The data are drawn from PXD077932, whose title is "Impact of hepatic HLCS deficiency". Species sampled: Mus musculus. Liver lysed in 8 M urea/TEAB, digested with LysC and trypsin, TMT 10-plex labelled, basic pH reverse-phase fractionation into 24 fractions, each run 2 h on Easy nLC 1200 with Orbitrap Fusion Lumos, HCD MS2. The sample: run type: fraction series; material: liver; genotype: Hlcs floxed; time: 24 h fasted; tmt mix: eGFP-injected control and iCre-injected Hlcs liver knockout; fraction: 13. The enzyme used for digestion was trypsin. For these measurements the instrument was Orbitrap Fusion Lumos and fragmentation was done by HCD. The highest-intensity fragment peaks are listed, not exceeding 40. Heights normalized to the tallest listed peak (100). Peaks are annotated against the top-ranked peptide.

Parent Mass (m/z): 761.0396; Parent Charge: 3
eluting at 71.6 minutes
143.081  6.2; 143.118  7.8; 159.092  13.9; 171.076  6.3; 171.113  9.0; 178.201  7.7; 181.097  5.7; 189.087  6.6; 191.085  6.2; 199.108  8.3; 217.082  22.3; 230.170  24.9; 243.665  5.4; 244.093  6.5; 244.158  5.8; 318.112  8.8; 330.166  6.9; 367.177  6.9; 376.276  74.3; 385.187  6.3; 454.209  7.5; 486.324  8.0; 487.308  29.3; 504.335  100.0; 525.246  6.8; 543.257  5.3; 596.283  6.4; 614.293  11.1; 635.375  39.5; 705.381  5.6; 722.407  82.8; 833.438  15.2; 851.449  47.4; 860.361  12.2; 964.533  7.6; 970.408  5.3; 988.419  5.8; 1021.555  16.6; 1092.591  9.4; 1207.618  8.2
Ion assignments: {"143.081": "internal-AA", "143.118": "internal-GL-CO", "159.092": "imm. W", "171.113": "internal-GL", "181.097": "internal-PT-H2O", "189.087": "a2", "199.108": "internal-PT", "217.082": "b2", "230.170": "whole tag", "244.093": "internal-DAG", "244.158": "y2-NH3++", "318.112": "internal-AMD", "330.166": "b3", "367.177": "internal-PTW-H2O", "376.276": "y1", "385.187": "internal-PTW", "486.324": "y2-H2O", "487.308": "y2-NH3", "504.335": "y2", "543.257": "internal-PTWSA", "614.293": "internal-PTWSAA", "635.375": "y3", "705.381": "y4-NH3", "722.407": "y4", "833.438": "y5-H2O", "851.449": "y5", "964.533": "y6", "1021.555": "y7", "1092.591": "y8", "1207.618": "y9"}
Top hit: TDLPTWSAAMDAGLESMQK[TMT6plex], probability 99%
Modified residues: a TMT 6/10/11-plex tag on K19; Precursor mass error: +0.0 ppm; Explained intensity: 90%; Bond coverage: 11 of 18; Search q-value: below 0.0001; From protein: Triokinase/FMN cyclase (Tkfc, Q8VC30); Measured neutral mass: 2280.097 Da; Residues whose order the peaks leave open: T1-D2, P4-M10